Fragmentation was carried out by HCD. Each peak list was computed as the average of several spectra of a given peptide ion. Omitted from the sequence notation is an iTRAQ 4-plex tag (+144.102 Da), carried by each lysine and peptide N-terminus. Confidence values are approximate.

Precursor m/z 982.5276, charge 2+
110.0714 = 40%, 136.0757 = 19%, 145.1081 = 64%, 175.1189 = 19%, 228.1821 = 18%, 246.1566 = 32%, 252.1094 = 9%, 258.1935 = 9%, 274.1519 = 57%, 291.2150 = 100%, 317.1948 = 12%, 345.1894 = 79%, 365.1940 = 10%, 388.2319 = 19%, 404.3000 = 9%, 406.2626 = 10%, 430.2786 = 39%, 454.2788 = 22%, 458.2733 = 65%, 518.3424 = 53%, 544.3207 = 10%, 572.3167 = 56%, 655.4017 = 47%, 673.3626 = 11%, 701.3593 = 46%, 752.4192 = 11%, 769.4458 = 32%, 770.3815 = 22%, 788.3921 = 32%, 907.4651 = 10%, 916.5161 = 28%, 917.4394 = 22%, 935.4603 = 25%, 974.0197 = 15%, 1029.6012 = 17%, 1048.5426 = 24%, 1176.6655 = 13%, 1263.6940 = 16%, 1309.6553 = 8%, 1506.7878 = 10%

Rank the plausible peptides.
1) EALNESFLFNHLNK [99%]

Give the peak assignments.
291.2150 y1, 345.1894 b2, 458.2733 b3, 145.1081 cleaved tag, 274.1519 b1, 572.3167 b4, 518.3424 y3, 655.4017 y4, 701.3593 b5, 110.0714 imm. H, 430.2786 a3, 788.3921 b6, 769.4458 y5, 246.1566 a1, 916.5161 y6, 935.4603 b7, 1048.5426 b8, 770.3815 b6-H2O, 388.2319 y2-NH3, 1029.6012 y7, 1263.6940 y9, 974.0197 precursor-NH3(2+), 1176.6655 y8, 317.1948 a2, 673.3626 a5, 752.4192 y5-NH3, 1506.7878 y11, 544.3207 a4, 365.1940 NHL internal, 907.4651 a7, 252.1094 NH internal, 1309.6553 b10